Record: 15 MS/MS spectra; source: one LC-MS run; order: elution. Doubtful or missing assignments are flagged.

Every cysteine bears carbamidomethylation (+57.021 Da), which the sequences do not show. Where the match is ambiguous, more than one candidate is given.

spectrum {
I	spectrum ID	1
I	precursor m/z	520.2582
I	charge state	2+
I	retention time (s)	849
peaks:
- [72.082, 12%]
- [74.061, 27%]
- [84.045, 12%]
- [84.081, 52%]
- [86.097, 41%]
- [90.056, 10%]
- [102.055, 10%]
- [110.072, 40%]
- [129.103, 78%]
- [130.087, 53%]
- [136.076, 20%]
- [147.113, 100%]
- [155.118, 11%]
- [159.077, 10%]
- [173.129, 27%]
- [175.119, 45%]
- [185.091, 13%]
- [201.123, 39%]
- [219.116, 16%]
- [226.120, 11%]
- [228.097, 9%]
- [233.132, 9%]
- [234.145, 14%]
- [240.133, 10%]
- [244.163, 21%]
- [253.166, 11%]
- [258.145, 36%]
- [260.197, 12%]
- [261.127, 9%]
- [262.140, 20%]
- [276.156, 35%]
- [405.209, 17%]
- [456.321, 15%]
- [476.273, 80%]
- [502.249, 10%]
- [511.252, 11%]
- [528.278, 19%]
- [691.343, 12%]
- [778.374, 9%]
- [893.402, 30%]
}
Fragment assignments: y1 +K = 147.113 | y2 +D = 262.140 | b4 = 528.278 | b5 +Y = 691.343 | b6 +S = 778.374 | b7 +D = 893.402 | y1-18 = 129.103 | y1-17 = 130.087 | b2-17 = 253.166 | p-18^2+ = 511.252 | immonium E-18 = 84.045 | immonium K-17 = 84.081 | immonium L/I = 86.097 | immonium E = 102.055 | immonium Y = 136.076
Putative IDs: {"LREEYSDK": 0.85}

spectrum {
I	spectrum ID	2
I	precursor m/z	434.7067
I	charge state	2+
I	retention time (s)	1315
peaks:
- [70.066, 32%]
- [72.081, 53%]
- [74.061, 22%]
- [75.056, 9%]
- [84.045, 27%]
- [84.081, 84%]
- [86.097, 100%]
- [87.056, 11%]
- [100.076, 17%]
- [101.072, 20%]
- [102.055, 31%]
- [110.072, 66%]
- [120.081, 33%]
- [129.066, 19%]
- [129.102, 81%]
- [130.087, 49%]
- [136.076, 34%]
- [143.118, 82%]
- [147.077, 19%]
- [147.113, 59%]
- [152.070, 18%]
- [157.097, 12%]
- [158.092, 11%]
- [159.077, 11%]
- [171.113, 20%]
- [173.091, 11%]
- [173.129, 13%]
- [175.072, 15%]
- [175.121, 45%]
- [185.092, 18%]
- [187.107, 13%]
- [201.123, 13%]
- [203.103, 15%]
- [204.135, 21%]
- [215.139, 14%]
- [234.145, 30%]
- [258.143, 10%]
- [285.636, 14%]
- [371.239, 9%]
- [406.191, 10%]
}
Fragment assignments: y1 +K = 147.113 | y2 +S = 234.145 | y4 +GD = 406.191 | b2 +GI = 171.113 | y1-18 = 129.102 | y1-17 = 130.087 | a2 = 143.118 | immonium E-18 = 84.045 | immonium K-17 = 84.081 | immonium L/I = 86.097 | immonium E = 102.055 | immonium Y = 136.076
Putative IDs: {"GIEYGDSK": 0.65}

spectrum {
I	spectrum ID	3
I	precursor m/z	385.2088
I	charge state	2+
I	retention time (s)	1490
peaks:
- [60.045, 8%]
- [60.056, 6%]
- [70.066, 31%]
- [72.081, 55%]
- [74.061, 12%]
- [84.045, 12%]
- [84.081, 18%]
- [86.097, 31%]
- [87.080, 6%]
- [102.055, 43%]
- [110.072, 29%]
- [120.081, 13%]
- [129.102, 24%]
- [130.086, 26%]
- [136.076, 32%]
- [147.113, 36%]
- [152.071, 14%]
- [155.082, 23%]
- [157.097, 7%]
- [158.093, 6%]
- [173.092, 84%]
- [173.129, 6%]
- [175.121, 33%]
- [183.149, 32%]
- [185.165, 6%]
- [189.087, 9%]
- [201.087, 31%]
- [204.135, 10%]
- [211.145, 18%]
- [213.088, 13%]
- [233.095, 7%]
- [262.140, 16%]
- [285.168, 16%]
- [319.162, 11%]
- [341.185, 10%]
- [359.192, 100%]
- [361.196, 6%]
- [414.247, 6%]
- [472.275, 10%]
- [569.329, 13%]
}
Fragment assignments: y1 +K = 147.113 | y2 +D = 262.140 | y3 +P = 359.192 | y4 +L = 472.275 | y5 +P = 569.329 | y5^2+ = 285.168 | b2 +AE = 201.087 | y1-18 = 129.102 | y1-17 = 130.086 | y3-18 = 341.185 | a2 = 173.092 | PL-28 internal = 183.149 | PL internal = 211.145 | PD internal = 213.088 | immonium P = 70.066 | immonium E-18 = 84.045 | immonium K-17 = 84.081 | immonium L/I = 86.097 | immonium E = 102.055
Putative IDs: {"AEPLPDK": 0.90}

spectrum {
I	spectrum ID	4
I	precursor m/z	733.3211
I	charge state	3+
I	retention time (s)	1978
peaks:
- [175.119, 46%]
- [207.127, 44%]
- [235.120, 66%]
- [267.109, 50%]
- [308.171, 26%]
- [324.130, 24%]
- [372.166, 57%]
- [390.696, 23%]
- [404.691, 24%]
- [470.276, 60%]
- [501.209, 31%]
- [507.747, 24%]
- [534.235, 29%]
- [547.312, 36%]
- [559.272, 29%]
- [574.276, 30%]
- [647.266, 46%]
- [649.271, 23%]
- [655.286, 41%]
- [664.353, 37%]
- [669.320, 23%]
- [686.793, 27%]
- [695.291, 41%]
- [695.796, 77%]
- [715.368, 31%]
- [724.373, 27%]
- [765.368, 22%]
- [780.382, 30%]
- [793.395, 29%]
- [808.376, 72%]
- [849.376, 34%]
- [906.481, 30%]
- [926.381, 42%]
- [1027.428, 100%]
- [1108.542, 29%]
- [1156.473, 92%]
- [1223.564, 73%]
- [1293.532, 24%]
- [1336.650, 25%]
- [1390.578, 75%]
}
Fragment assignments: -
Putative IDs: unidentified

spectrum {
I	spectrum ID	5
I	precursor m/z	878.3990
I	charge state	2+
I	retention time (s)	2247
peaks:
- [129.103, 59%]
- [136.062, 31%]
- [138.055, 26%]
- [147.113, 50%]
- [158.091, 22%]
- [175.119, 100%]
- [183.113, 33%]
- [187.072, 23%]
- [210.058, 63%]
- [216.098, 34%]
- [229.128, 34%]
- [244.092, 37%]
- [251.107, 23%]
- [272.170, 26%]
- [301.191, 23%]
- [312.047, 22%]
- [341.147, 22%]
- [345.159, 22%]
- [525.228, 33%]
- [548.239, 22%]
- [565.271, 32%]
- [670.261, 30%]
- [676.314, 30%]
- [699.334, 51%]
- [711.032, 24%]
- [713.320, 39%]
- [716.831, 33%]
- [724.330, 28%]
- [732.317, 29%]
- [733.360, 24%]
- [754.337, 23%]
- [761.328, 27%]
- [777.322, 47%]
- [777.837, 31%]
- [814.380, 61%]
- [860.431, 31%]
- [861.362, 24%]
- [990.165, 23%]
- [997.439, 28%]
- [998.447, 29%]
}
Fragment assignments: -
Putative IDs: not identified

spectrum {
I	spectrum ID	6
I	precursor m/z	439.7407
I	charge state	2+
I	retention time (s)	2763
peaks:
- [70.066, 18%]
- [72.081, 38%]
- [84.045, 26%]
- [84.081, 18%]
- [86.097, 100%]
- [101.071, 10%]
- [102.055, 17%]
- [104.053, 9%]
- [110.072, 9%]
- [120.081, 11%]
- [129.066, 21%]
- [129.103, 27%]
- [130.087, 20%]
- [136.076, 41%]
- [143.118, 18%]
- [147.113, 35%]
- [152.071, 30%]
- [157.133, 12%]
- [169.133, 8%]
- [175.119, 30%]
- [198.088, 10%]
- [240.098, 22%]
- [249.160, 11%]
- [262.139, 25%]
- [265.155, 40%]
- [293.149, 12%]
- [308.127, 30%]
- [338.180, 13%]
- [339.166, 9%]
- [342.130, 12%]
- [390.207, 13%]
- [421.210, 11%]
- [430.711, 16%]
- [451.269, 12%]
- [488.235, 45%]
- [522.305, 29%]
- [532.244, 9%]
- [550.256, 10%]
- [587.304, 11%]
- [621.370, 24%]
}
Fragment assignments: y1 +R = 175.119 | y2 +Y = 338.180 | y3 +L = 451.269 | y4 +A = 522.305 | y5 +V = 621.370 | b2-18 = 240.098 | b3-18 = 339.166 | a1 = 102.055 | immonium V = 72.081 | immonium E-18 = 84.045 | immonium L/I = 86.097 | immonium Q = 101.071 | immonium Y = 136.076
Putative IDs: {"EQVALYR": 0.90}

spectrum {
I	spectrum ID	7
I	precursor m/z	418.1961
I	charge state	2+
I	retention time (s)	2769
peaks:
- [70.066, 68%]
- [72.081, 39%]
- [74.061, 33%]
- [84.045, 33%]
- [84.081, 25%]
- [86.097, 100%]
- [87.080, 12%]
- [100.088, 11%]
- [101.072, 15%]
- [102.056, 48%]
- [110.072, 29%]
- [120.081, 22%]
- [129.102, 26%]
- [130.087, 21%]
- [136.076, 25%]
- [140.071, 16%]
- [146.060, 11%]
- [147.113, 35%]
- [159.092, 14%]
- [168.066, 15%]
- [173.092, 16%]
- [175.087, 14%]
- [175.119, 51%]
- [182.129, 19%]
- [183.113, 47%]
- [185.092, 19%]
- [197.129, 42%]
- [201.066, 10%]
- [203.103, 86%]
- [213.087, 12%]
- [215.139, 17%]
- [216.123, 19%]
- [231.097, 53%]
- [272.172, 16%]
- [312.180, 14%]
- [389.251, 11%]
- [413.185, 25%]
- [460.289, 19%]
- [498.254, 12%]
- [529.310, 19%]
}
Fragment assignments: -
Putative IDs: none found

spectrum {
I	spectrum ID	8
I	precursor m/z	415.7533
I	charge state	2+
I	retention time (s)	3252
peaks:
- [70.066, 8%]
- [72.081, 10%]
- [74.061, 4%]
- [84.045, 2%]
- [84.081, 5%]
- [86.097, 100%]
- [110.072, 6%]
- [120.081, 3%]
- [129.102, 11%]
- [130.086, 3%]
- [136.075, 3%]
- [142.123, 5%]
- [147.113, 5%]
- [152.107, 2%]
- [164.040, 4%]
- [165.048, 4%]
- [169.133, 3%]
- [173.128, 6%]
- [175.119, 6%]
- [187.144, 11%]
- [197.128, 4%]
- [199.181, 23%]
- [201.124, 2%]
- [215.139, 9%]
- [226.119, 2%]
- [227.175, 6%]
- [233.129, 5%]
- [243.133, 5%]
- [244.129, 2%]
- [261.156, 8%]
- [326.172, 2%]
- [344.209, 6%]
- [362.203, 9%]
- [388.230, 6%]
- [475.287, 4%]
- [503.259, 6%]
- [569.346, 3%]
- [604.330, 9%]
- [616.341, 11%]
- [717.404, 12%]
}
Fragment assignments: y1 +K = 147.113 | y2 +N = 261.156 | y3 +T = 362.203 | y4 +L = 475.287 | y5 +E = 604.330 | b2 +IL = 227.175 | y1-18 = 129.102 | y1-17 = 130.086 | y2-17 = 244.129 | a2 = 199.181 | LT-28 internal = 187.144 | LT-18 internal = 197.128 | LT internal = 215.139 | LE internal = 243.133 | immonium T = 74.061 | immonium E-18 = 84.045 | immonium K-17 = 84.081 | immonium L/I = 86.097
Putative IDs: {"ILELTNK": 0.95}

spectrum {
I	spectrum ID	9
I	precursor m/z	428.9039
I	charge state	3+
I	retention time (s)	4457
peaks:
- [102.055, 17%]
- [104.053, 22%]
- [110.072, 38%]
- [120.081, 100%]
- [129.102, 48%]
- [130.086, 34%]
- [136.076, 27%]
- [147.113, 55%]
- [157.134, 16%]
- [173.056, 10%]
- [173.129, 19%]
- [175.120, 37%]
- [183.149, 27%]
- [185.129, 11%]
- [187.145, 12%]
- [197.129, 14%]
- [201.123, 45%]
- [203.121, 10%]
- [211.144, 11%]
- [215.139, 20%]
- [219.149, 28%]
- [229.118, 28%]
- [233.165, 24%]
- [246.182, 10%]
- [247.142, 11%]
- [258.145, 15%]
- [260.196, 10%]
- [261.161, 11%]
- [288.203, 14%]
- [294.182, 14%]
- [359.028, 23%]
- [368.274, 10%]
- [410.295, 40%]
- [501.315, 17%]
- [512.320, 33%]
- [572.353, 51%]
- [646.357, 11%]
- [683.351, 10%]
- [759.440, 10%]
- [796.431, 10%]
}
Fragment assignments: y1 +K = 147.113 | y2 +V = 246.182 | y6 = 683.351 | y7 +I = 796.431 | b2 +IF = 261.161 | y1-18 = 129.102 | y1-17 = 130.086 | a2 = 233.165 | immonium E = 102.055 | immonium H = 110.072 | immonium F = 120.081
Putative IDs: {"IFVEIEGNHVK": 0.85}

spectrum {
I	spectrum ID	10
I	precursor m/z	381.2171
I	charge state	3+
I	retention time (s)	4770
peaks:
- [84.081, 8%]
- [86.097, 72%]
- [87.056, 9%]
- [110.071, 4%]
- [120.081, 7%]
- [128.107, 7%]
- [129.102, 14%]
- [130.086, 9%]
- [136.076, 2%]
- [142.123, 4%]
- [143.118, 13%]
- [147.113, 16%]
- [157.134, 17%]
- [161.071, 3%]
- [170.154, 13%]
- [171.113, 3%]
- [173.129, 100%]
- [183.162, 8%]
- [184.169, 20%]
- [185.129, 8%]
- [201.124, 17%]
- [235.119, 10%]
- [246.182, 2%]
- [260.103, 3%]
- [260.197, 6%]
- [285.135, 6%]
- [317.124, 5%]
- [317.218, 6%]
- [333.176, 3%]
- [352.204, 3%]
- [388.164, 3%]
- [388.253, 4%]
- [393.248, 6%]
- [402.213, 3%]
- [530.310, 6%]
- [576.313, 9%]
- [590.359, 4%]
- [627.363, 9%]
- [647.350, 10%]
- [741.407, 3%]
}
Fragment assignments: -
Putative IDs: not identified

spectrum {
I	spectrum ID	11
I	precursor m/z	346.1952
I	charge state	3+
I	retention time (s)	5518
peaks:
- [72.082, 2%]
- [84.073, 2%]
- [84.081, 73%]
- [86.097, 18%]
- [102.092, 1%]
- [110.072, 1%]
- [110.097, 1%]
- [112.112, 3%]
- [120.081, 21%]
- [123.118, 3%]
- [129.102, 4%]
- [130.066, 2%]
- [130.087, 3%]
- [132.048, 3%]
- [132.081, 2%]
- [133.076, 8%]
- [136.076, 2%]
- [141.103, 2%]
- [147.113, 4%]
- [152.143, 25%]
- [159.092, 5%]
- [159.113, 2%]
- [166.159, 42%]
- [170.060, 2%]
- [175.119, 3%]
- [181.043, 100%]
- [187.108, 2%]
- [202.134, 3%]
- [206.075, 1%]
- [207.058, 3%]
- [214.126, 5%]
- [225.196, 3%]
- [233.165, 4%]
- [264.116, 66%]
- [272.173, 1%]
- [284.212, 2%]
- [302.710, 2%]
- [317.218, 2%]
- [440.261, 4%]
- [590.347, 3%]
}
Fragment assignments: -
Putative IDs: no peptide assigned

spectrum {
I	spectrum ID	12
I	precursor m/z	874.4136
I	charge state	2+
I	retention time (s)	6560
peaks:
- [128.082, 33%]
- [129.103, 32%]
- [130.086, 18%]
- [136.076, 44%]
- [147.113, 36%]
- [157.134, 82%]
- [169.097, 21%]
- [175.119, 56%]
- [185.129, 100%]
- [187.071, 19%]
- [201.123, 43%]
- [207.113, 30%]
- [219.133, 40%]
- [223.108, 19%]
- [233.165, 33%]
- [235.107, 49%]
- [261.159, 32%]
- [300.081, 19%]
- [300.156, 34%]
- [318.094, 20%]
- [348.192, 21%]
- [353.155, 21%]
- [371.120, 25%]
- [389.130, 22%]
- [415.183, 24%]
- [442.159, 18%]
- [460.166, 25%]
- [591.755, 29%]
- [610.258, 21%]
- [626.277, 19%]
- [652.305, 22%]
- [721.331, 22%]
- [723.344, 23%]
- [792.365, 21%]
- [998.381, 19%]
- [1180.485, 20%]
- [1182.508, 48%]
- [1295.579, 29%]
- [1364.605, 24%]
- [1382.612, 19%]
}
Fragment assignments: -
Putative IDs: none found

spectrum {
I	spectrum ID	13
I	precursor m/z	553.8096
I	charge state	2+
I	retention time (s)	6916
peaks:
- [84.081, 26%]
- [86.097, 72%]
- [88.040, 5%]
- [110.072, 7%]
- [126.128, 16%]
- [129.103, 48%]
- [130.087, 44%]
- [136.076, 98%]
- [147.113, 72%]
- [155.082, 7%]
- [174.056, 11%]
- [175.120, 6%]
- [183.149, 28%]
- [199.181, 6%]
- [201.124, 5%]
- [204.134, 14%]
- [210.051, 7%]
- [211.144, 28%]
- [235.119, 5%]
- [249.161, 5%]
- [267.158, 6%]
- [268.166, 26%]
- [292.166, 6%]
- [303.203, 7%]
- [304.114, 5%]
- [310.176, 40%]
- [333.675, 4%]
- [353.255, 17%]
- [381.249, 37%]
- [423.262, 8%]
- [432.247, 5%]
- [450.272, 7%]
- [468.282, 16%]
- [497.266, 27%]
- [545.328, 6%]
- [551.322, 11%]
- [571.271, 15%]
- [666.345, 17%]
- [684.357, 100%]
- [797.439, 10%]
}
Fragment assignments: y1 +K = 147.113 | y2 +Y = 310.176 | y3 +I = 423.262 | b6 = 571.271 | b7 +L = 684.357 | b8 +I = 797.439 | y1-18 = 129.103 | y1-17 = 130.087 | y2-18 = 292.166 | b7-18 = 666.345 | a1 = 88.040 | SL internal = 201.124 | immonium K-17 = 84.081 | immonium L/I = 86.097 | immonium Y = 136.076
Putative IDs: {"DPSLSALIYK": 0.30}

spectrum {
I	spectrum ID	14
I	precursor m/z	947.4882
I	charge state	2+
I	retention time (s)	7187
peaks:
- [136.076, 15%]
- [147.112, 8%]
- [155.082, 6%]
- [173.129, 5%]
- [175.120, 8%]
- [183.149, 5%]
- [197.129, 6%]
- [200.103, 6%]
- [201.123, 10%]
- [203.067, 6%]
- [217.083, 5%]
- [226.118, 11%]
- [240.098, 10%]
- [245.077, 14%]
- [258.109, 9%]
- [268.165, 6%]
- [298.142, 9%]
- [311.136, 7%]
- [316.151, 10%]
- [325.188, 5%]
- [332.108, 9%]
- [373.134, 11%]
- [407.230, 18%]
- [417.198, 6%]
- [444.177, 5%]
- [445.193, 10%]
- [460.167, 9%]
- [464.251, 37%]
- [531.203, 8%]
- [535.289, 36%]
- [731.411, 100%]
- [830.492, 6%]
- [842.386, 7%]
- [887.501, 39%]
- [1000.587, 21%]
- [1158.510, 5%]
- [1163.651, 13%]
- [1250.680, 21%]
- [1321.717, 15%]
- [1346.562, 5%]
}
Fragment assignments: -
Putative IDs: no confident match

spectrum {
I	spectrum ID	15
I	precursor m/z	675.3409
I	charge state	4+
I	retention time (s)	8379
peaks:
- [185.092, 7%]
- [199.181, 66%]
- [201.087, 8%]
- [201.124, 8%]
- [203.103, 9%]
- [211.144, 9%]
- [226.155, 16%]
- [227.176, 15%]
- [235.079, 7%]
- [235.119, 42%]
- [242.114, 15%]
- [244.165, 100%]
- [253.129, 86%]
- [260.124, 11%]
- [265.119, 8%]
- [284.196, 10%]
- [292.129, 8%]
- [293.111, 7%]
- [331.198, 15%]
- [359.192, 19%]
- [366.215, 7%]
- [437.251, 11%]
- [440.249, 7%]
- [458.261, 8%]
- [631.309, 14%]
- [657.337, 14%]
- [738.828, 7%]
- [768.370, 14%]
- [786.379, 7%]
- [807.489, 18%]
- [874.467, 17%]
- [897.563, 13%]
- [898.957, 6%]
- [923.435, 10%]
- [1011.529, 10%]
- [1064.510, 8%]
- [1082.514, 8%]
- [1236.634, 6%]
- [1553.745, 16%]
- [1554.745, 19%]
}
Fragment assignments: -
Putative IDs: not identified

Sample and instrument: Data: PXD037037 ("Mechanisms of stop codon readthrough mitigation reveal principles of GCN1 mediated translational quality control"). Organisms in this study: Caenorhabditis elegans and Homo sapiens. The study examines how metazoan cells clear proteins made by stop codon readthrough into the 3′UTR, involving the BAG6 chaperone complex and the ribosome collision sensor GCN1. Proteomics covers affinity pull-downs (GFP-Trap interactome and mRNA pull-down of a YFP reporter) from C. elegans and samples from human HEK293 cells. The protein sample was treated with trypsin for digestion. Instrument used: Q Exactive HF. Fragmentation used: HCD.